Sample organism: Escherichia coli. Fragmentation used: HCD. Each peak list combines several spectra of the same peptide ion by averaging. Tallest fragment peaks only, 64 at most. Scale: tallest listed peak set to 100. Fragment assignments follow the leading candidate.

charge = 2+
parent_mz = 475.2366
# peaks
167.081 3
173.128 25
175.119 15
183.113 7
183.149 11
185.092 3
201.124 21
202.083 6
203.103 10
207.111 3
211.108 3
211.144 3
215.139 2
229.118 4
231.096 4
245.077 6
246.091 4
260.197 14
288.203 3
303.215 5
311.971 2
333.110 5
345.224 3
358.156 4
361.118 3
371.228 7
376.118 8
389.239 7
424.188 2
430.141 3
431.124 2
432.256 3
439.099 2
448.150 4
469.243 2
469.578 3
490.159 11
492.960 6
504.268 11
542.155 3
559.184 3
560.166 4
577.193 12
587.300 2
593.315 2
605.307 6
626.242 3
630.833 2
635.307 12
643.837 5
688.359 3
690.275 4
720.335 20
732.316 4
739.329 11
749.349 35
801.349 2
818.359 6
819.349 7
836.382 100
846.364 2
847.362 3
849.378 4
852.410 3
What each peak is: y(2) 260.197, y(3) 389.239, y(4) 504.268, y(5) 635.307, y(6) 749.349, y(7) 836.382, b(2) 201.124, b(6) 690.275, y(3)-H2O 371.228, y(7)-NH3 819.349, b(2)-H2O 183.113, a(2) 173.128, internal-SN 202.083, internal-DE 245.077, internal-NM 246.091, internal-DEI 358.156, internal-NMD 361.118, internal-MDE 376.118, internal-SNMD 448.150, internal-NMDE 490.159
Match: ISNMDEIK
Probability correct: 99%
PTMs: none; Molecular formula: C39H68N10O15S; Protein: PTS system glucose-specific EIIA component (crr, P69783)